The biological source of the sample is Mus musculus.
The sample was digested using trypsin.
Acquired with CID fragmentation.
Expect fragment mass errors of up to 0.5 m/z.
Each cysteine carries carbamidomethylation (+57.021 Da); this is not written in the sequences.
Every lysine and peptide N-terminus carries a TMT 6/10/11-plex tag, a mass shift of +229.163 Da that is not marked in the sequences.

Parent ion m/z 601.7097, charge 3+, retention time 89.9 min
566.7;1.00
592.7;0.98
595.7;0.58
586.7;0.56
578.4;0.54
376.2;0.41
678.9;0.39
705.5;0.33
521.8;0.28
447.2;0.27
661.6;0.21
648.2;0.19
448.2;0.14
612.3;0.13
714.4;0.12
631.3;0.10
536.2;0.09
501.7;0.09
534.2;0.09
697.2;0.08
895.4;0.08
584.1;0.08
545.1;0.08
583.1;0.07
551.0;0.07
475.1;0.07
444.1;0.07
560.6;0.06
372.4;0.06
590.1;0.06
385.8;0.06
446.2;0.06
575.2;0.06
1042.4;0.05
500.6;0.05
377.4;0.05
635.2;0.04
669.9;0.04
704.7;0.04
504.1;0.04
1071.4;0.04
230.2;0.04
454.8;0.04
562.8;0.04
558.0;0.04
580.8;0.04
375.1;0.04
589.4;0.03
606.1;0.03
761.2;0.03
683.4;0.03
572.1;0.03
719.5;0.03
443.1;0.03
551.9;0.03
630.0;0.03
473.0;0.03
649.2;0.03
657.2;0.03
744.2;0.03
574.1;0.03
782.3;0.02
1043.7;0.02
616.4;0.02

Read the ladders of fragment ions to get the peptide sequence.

Precursor (3+) at m/z 601.7097: neutral mass 1802.107 Da.

The y ions, taken from the C-terminus, build up from water plus a proton (19.018):
y1 376.2: +357.2 = K(+229.16)
y2 447.2: +71.0 = A
y3 534.2: +87.0 = S
y4 648.2: +114.0 = N
y5 761.2: +113.0 = L/I
Interval from the last y ion to the full peptide (MH+): 1041.9 = residues not identified by this step

b series read N-terminus first; origin at a proton (1.007):
b2 444.1: +443.1 = a gap, perhaps D + V, or L/I + T, after taking off the terminal +229.16
b3 572.1: +128.0 = Q
b5 782.3: +210.2 = a gap, perhaps L/I + P
b6 895.4: +113.1 = L/I
b7 1042.4: +147.0 = F

The steps fix {443.1}Q{210.2}LFLNSAK, where a mass stands for residues that they leave open. Mass does not tell L from I, so L stands for either.

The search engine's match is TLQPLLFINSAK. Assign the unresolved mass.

[+229.1629]-TL weighs 443.295, for the gap of 443.1.
PL weighs 210.137, for the gap of 210.2.
Whole peptide: calculated 1802.107 Da, measured 1802.107.

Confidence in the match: 0.99
Interpreted peaks: y1 at 376.2 | y2 at 447.2 | y3 at 534.2 | y4 at 648.2 | y5 at 761.2 | y6^2 at 454.8 | y9^2 at 616.4 | b2 at 444.1 | b3 at 572.1 | b5 at 782.3 | b6 at 895.4 | b7 at 1042.4 | b7^2 at 521.8 | b8^2 at 578.4 | b10^2 at 678.9 | b11^2 at 714.4 | y4-17 at 631.3 | b11-18^2 at 705.5 | precursor-18^3 at 595.7 | y1 13C at 377.4 | y4 13C at 649.2